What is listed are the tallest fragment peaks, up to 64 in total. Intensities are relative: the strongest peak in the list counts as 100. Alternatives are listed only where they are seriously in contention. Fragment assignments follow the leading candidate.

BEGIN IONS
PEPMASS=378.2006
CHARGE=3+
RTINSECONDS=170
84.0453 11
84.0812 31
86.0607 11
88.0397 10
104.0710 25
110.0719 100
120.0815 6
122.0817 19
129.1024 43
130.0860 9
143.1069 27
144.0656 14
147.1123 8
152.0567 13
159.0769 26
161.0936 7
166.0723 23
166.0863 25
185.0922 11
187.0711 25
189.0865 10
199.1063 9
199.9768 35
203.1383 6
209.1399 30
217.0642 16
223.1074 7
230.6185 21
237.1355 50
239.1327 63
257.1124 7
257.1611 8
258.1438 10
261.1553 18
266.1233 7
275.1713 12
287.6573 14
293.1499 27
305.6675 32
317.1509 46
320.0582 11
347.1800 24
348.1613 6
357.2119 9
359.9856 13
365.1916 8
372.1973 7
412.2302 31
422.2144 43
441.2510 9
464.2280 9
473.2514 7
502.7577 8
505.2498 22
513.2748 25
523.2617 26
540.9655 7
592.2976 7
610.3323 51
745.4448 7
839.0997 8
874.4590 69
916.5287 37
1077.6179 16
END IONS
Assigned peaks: 110.0719 [immonium H]; 610.3323 [y(5)]; 237.1355 [b(2)]; 129.1024 [y(1)-H2O]; 422.2144 [b(4)]; 305.6675 [y(5)++]; 84.0812 [immonium K-NH3]; 412.2302 [y(3)]; 209.1399 [a(2)]; 523.2617 [b(5)]; 513.2748 [y(4)]; 347.1800 [b(3)-H2O]; 505.2498 [b(5)-H2O]; 275.1713 [y(2)]; 84.0453 [immonium Q-NH3]; 258.1438 [y(2)-NH3]; 464.2280 [internal PTHQ]; 130.0860 [y(1)-NH3]; 147.1123 [y(1)]; 365.1916 [b(3)]; 257.1611 [y(2)-H2O]; 372.1973 [p-H2O+++]; 348.1613 [b(3)-NH3]
Hits:
- HVQGTPTHQK (0.99)
Modifications: none
Chemical formula: C48H77N17O15
Calculated mass: 1131.5785 Da
Explained intensity: 45%
Backbone bonds with an ion: 8 of 9
Protein: Chromodomain-helicase-DNA-binding protein 9 (CHD9, Q3L8U1)
Taxon: Homo sapiens
Measured neutral mass: 1131.580 Da
Stretches of unproven order: H1-V2

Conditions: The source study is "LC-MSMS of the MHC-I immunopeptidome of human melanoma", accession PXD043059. Material from Homo sapiens was analysed. The sample: extract: MHC class I immunoprecipitated peptides. Protease treatment was omitted before the peptides were measured. Data acquired on orbitrap.